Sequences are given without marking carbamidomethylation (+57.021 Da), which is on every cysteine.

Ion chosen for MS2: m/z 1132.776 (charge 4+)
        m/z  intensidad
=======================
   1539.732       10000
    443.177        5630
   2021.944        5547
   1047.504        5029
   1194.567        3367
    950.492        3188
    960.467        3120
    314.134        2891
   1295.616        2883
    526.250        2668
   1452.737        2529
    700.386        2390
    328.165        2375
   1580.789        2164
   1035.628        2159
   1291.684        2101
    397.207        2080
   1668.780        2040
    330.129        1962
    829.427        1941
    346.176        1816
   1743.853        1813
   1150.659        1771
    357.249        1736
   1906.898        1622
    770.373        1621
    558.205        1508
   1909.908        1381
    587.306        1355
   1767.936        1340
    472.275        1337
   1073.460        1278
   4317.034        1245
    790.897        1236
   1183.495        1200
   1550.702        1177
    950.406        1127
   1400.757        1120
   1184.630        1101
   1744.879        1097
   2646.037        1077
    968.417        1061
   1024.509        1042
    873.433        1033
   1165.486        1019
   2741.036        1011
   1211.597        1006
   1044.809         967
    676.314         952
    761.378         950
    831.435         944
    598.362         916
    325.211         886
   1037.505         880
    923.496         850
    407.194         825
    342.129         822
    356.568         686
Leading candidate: ISVEEALAHPYLEQYYDPTDEPVAEEPFTFSMELDDLPK, good
Mods: none
Intensity explained: 66%
Cleavages seen: 16 of 38
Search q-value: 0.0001
Species: Sparus aurata
Order taken from the database: I1-H9, P10-E13, Y16-D17, P18-E25, P27-F28, L37-K39
Peak assignments:
  314.134 int DPT
  328.165 int PFT-H2O
  330.129 int EEA
  342.129 int DEP
  346.176 int PFT
  357.249 y3+
  397.207 int EPVA
  443.177 int PTDE
  472.275 y4+
  526.250 int PVAEE
  587.306 y5+
  700.386 y6+
  770.373 y13++
  790.897 b14++
  829.427 y7+
  950.492 b9+
  960.467 y8+
  1047.504 y9+
  1194.567 y10+
  1295.616 y11+
  1452.737 b13+
  1539.732 y13+
  1580.789 b14+
  1668.780 y14+
  1743.853 b15+
  2021.944 b17+

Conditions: The sample originates from Sparus aurata. The sample: material: skin mucus; treatment: hypoxia. The sample was digested using trypsin. Acquired on Q Exactive.